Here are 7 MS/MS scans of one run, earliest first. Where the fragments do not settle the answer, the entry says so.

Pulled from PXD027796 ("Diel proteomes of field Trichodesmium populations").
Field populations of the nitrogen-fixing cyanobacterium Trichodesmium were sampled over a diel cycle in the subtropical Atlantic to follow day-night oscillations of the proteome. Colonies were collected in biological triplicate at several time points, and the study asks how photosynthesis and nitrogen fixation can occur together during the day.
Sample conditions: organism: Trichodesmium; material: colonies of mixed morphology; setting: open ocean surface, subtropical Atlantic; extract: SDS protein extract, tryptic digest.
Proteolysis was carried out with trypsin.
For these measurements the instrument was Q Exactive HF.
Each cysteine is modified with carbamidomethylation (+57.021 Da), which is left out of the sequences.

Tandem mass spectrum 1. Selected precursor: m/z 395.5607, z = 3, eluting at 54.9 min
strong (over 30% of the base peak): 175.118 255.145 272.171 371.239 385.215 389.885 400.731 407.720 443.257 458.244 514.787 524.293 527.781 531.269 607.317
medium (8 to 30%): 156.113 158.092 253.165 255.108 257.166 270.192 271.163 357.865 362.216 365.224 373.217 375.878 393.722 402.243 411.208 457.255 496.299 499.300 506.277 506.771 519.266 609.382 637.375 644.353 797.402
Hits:
* IRDRLCVPR, 99%
Ions assigned: 158.092 [y1-NH3], 175.118 [y1], 253.165 [b2-NH3], 255.145 [y2-NH3], 270.192 [b2], 271.163 [b4 2+], 272.171 [y2], 357.865 [y8 3+], 371.239 [y3], 385.215 [b3], 389.885 [p-NH3 3+], 400.731 [y6 2+], 407.720 [b6 2+], 457.255 [b7 2+], 458.244 [y7 2+], 524.293 [b4-NH3], 527.781 [y8-NH3 2+], 531.269 [y4], 637.375 [b5-NH3], 644.353 [y5], 797.402 [b6-NH3]

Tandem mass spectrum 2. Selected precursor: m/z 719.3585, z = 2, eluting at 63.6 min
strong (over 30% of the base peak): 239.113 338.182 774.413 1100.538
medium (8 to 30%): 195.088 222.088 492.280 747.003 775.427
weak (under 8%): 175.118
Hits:
* THVPNDPGQPTFK, 90%
Ions assigned: 239.113 [b2], 338.182 [b3], 492.280 [y4], 774.413 [y7], 1100.538 [y10]

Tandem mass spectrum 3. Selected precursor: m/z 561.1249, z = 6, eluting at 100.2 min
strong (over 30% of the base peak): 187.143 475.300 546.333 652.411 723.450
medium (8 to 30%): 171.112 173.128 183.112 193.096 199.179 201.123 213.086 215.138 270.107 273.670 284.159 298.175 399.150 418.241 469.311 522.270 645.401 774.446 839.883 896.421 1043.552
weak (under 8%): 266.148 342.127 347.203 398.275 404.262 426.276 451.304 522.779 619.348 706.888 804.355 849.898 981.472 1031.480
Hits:
* VTTIIGYGSPNKADTHDVHGAALGPDEVAATRK, 30%
* VTTLIGYGSPNKADTHDVHGAALGPDEVAATRK, 30%
The sequence fits with Ile and with Leu.
Ions assigned, assuming the first: 171.112 [int. IG], 173.128 [a2], 183.112 [b2-H2O], 187.143 [int. TI-CO], 201.123 [b2], 213.086 [int. PD], 215.138 [int. TI], 270.107 [int. GPD], 273.670 [y5 2+], 284.159 [b3-H2O], 342.127 [int. PDE], 399.150 [int. GPDE], 404.262 [y3], 475.300 [y4], 522.270 [y10 2+], 546.333 [y5], 645.401 [y6], 774.446 [y7], 1043.552 [y10]

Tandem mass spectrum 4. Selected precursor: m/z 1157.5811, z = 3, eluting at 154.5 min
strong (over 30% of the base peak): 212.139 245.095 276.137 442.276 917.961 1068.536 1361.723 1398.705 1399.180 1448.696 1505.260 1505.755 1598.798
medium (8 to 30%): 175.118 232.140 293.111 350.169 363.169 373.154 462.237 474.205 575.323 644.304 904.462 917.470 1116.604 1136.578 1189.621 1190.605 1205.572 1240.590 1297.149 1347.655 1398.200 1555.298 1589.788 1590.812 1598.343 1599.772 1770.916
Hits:
* M[+15.9949]KSVLTTTIASADLGGRYPSSSDLESVQGSLQR, 90%
Ions assigned: 175.118 [y1], 212.139 [b2-CH4SO], 276.137 [b2], 363.169 [b3], 462.237 [b4], 575.323 [b5], 1068.536 [y20 2+], 1116.604 [y10], 1240.590 [y24 2+], 1297.149 [y25 2+], 1347.655 [y26 2+], 1398.200 [y27 2+], 1448.696 [y28 2+], 1505.260 [y29 2+], 1505.755 [y29 2+ iso1], 1589.788 [y15]

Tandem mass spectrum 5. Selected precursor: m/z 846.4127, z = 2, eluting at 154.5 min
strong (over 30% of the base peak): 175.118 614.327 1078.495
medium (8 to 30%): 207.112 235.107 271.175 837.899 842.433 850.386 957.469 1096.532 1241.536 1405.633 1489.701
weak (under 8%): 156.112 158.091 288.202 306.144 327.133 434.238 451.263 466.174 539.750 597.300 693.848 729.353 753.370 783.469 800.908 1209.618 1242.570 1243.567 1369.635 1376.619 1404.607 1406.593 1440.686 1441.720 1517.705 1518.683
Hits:
* YAACIRDLDYYLR, 99%
Ions assigned: 158.091 [y1-NH3], 175.118 [y1], 207.112 [a2], 235.107 [b2], 271.175 [y2-NH3], 288.202 [y2], 306.144 [b3], 327.133 [int. YY], 434.238 [y3-NH3], 451.263 [y3], 466.174 [b4], 539.750 [b9 2+], 597.300 [y4-NH3], 614.327 [y4], 693.848 [y10 2+], 729.353 [y5], 837.899 [p-NH3 2+], 842.433 [y6], 850.386 [b7], 957.469 [y7], 1078.495 [b9], 1096.532 [y8-NH3], 1209.618 [y9-NH3], 1376.619 [a11], 1404.607 [b11], 1440.686 [y11-NH3], 1489.701 [a12], 1517.705 [b12]

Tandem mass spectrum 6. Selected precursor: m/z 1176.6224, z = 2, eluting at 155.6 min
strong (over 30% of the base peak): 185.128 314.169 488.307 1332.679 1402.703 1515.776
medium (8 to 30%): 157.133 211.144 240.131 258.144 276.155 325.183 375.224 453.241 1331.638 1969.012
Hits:
* ALEAPLNQIANNSGVEGSVIVEK, 90%
Ions assigned: 157.133 [a2], 185.128 [b2], 211.144 [int. PL], 258.144 [y2-H2O], 276.155 [y2], 314.169 [b3], 325.183 [int. PLN], 375.224 [y3], 453.241 [int. PLNQ], 488.307 [y4], 1402.703 [y14], 1515.776 [y15]

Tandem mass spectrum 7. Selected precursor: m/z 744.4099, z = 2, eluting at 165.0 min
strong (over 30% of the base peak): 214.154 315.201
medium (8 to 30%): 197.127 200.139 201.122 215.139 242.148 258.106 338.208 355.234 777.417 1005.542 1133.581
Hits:
* QLIQEVLDAYPAK, 90%
Ions assigned: 200.139 [y2-H2O], 201.122 [y2-NH3], 214.154 [a2], 242.148 [b2], 258.106 [int. QE], 315.201 [y3], 338.208 [b3-NH3], 355.234 [b3], 777.417 [y7], 1005.542 [y9], 1133.581 [y10]